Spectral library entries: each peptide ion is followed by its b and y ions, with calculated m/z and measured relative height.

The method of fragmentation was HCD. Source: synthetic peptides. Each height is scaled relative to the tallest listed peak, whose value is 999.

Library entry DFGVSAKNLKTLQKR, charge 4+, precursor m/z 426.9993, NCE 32
#1 175.119 / 161 y1+
#2 263.103 / 87 b2+
#3 272.682 / 22 y4++
#4 303.214 / 54 y2+
#5 320.124 / 42 b3+
#6 323.206 / 89 y5++
#7 376.912 / 31 y9+++
#8 387.253 / 58 y6++
#9 400.591 / 32 y10+++
#10 429.602 / 416 y11+++
#11 431.272 / 162 y3+
#12 443.795 / 44 y7++
#13 462.624 / 99 y12+++
#14 481.632 / 380 y13+++
#15 500.817 / 161 y8++
#16 530.654 / 21 y14+++
#17 544.357 / 172 y4+
#18 564.864 / 208 y9++
#19 600.383 / 169 y10++
#20 643.899 / 999 y11++
#21 645.404 / 431 y5+
#22 693.433 / 23 y12++
#23 721.944 / 41 y13++
#24 773.499 / 123 y6+
#25 886.583 / 65 y7+
#26 1000.626 / 77 y8+
#27 1128.721 / 6 y9+

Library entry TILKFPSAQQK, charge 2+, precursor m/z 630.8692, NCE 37
#1 147.113 / 70 y1+
#2 215.139 / 661 b2+
#3 275.171 / 86 y2+
#4 328.223 / 62 b3+
#5 329.680 / 32 y6++
#6 403.230 / 45 y3+
#7 456.318 / 23 b4+
#8 467.261 / 33 y8++
#9 474.267 / 113 y4+
#10 523.803 / 22 y9++
#11 561.299 / 105 y5+
#12 603.386 / 141 b5+
#13 658.352 / 999 y6+
#14 700.439 / 8 b6+
#15 805.420 / 550 y7+
#16 858.508 / 16 b8+
#17 933.515 / 209 y8+
#18 986.567 / 8 b9+
#19 1046.599 / 174 y9+

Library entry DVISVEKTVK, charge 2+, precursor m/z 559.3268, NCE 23
#1 147.113 / 113 y1+
#2 215.103 / 534 b2+
#3 246.181 / 26 y2+
#4 328.187 / 187 b3+
#5 347.229 / 48 y3+
#6 352.221 / 8 y6++
#7 395.737 / 88 y7++
#8 415.219 / 76 b4+
#9 436.740 / 4 b8++
#10 452.279 / 999 y8++
#11 475.324 / 79 y4+
#12 501.813 / 121 y9++
#13 514.287 / 11 b5+
#14 604.366 / 167 y5+
#15 643.330 / 29 b6+
#16 703.435 / 161 y6+
#17 771.425 / 11 b7+
#18 790.467 / 761 y7+
#19 872.472 / 35 b8+
#20 903.551 / 360 y8+
#21 971.541 / 54 b9+

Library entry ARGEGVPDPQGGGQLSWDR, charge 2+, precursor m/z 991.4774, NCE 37
#1 175.119 / 322 y1+
#2 228.146 / 52 b2+
#3 290.146 / 34 y2+
#4 414.210 / 68 b4+
#5 471.231 / 41 b5+
#6 476.225 / 39 y3+
#7 570.299 / 98 b6+
#8 782.379 / 999 b8+
#9 975.464 / 72 y9+
#10 1103.523 / 40 y10+
#11 1200.576 / 990 y11+
#12 1412.655 / 45 y13+
#13 1807.836 / 39 b18+

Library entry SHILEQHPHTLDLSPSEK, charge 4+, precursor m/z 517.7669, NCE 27
#1 147.113 / 72 y1+
#2 225.098 / 317 b2+
#3 230.624 / 316 y4++
#4 274.140 / 139 y5++
#5 276.155 / 49 y2+
#6 330.682 / 27 y6++
#7 338.182 / 143 b3+
#8 360.518 / 16 b9+++
#9 363.187 / 91 y3+
#10 388.195 / 31 y7++
#11 394.200 / 113 b10+++
#12 423.217 / 77 b7++
#13 431.895 / 34 b11+++
#14 444.737 / 26 y8++
#15 451.266 / 54 b4+
#16 454.233 / 26 y12+++
#17 460.240 / 999 y4+
#18 470.237 / 535 b12+++
#19 495.261 / 15 y9++
#20 496.920 / 31 y13+++
#21 507.932 / 62 b13+++
#22 536.943 / 202 b14+++
#23 540.273 / 162 b9++
#24 547.272 / 439 y5+
#25 569.293 / 76 b15+++
#26 577.628 / 40 y15+++
#27 580.309 / 89 b5+
#28 590.797 / 173 b10++
#29 612.317 / 95 y11++
#30 615.323 / 147 y16+++
#31 647.339 / 69 b11++
#32 660.356 / 174 y6+
#33 680.846 / 15 y12++
#34 704.852 / 970 b12++
#35 708.367 / 72 b6+
#36 761.394 / 341 b13++
#37 775.383 / 376 y7+
#38 804.910 / 90 b14++
#39 809.397 / 70 y14++
#40 845.426 / 50 b7+
#41 865.939 / 25 y15++
#42 888.467 / 49 y8+

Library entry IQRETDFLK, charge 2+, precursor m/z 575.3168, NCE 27
#1 147.113 / 776 y1+
#2 242.150 / 49 b2+
#3 260.197 / 282 y2+
#4 372.188 / 66 b6++
#5 398.251 / 39 b3+
#6 407.265 / 663 y3+
#7 445.722 / 105 b7++
#8 454.745 / 12 y7++
#9 502.264 / 36 b8++
#10 518.775 / 88 y8++
#11 527.294 / 60 b4+
#12 623.340 / 47 y5+
#13 628.341 / 28 b5+
#14 743.368 / 999 b6+
#15 752.383 / 36 y6+
#16 890.437 / 707 b7+
#17 908.484 / 41 y7+
#18 1003.521 / 833 b8+
#19 1036.542 / 22 y8+

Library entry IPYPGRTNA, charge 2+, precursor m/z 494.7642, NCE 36
#1 211.144 / 78 b2+
#2 305.146 / 3 y3+
#3 308.164 / 118 y6++
#4 374.207 / 6 b3+
#5 389.696 / 13 y7++
#6 438.222 / 14 y8++
#7 461.247 / 5 y4+
#8 518.268 / 50 y5+
#9 615.321 / 999 y6+
#10 778.384 / 209 y7+
#11 875.437 / 130 y8+

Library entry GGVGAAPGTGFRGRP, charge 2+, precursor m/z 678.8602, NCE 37
#1 115.050 / 13 b2+
#2 116.071 / 64 y1+
#3 214.119 / 170 b3+
#4 271.140 / 434 b4+
#5 272.172 / 32 y2+
#6 329.193 / 235 y3+
#7 342.177 / 526 b5+
#8 395.720 / 29 y7++
#9 413.214 / 222 b6+
#10 424.230 / 128 y8++
#11 472.757 / 999 y9++
#12 485.294 / 18 y4+
#13 508.275 / 389 y10++
#14 510.267 / 19 b7+
#15 514.767 / 59 b12++
#16 543.794 / 143 y11++
#17 572.305 / 407 y12++
#18 621.329 / 366 b14++
#19 621.839 / 351 y13++
#20 650.349 / 85 y14++
#21 689.384 / 46 y6+
#22 790.432 / 25 y7+
#23 847.453 / 172 y8+
#24 944.506 / 508 y9+
#25 1015.543 / 132 y10+
#26 1028.527 / 105 b12+
#27 1086.580 / 47 y11+
#28 1143.602 / 80 y12+

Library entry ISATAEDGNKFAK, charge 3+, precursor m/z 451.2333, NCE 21
#1 147.113 / 14 y1+
#2 183.113 / 16 y3++
#3 201.123 / 104 b2+
#4 218.150 / 8 y2+
#5 272.160 / 2 b3+
#6 332.692 / 13 y6++
#7 365.218 / 7 y3+
#8 373.208 / 3 b4+
#9 390.206 / 12 y7++
#10 444.245 / 1 b5+
#11 454.727 / 9 y8++
#12 490.246 / 54 y9++
#13 493.313 / 3 y4+
#14 494.241 / 1 b10++
#15 540.770 / 143 y10++
#16 567.775 / 17 b11++
#17 573.288 / 1 b6+
#18 576.288 / 552 y11++
#19 607.356 / 2 y5+
#20 619.804 / 999 y12++
#21 664.378 / 17 y6+
#22 688.315 / 1 b7+
#23 779.405 / 19 y7+
#24 908.447 / 18 y8+
#25 979.484 / 15 y9+
#26 987.474 / 1 b10+
#27 1080.532 / 4 y10+

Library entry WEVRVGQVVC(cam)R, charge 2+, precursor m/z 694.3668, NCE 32
#1 175.119 / 156 y1+
#2 316.129 / 93 b2+
#3 335.150 / 28 y2+
#4 415.198 / 27 b3+
#5 434.218 / 30 y3+
#6 477.761 / 9 b8++
#7 487.272 / 15 y8++
#8 533.286 / 26 y4+
#9 536.806 / 999 y9++
#10 571.299 / 57 b4+
#11 601.327 / 24 y10++
#12 661.345 / 10 y5+
#13 718.366 / 154 y6+
#14 817.435 / 164 y7+
#15 855.447 / 40 b7+
#16 954.516 / 73 b8+
#17 1053.584 / 84 b9+
#18 1213.615 / 52 b10+

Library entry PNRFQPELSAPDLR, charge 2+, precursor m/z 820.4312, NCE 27
#1 175.119 / 52 y1+
#2 288.203 / 999 y2+
#3 368.204 / 22 b3+
#4 500.283 / 21 y4+
#5 515.273 / 22 b4+
#6 571.320 / 12 y5+
#7 643.331 / 20 b5+
#8 714.883 / 11 y12++
#9 771.436 / 36 y7+
#10 869.426 / 54 b7+
#11 997.531 / 70 y9+
#12 1140.580 / 50 b10+
#13 1272.658 / 35 y11+
#14 1352.659 / 819 b12+
#15 1465.743 / 32 b13+

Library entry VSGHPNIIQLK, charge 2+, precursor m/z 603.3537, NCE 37
#1 147.113 / 466 y1+
#2 187.108 / 108 b2+
#3 260.197 / 329 y2+
#4 353.188 / 819 b7++
#5 381.188 / 333 b4+
#6 388.255 / 145 y3+
#7 481.793 / 136 y8++
#8 501.340 / 150 y4+
#9 592.284 / 119 b6+
#10 705.368 / 397 b7+
#11 728.466 / 127 y6+
#12 818.452 / 256 b8+
#13 825.519 / 999 y7+
#14 946.510 / 200 b9+

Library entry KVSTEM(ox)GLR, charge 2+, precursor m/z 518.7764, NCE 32
#1 175.119 / 127 y1+
#2 228.171 / 135 b2+
#3 315.203 / 29 b3+
#4 345.224 / 28 y3+
#5 405.195 / 21 y7++
#6 492.260 / 58 y4+
#7 621.302 / 40 y5+
#8 722.350 / 106 y6+
#9 809.382 / 999 y7+
#10 908.451 / 338 y8+